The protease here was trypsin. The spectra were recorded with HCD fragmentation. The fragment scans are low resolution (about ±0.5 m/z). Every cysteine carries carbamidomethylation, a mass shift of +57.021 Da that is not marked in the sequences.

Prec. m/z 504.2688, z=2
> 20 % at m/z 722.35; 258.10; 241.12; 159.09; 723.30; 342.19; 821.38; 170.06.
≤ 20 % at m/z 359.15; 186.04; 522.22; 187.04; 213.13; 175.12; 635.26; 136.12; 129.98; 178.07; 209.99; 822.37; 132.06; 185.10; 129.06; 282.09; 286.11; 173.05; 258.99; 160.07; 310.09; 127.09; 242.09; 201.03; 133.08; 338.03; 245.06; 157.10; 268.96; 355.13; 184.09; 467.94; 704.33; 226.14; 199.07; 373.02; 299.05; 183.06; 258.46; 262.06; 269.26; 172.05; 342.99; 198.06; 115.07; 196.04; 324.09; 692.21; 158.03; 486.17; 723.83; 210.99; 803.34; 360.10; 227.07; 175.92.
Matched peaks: 136.12: imm Y, 157.10: y1-18, 175.12: y1, 245.06: y2-17, 258.10: a2, 262.06: y2, 286.11: b2, 342.19: y3-17, 355.13: b3-18, 359.15: y3, 360.10: y3 13C, 486.17: b4, 522.22: y4, 635.26: y5, 704.33: y6-18, 722.35: y6, 723.30: y6 13C, 803.34: y7-18, 821.38: y7, 822.37: y7 13C
Proposed peptides:
* WVSLYPSR 0.99
PTMs: none
Calculated monoisotopic mass: 1006.5236 Da
Bonds covered: 7 of 7
Order not fixed by the main ion series: none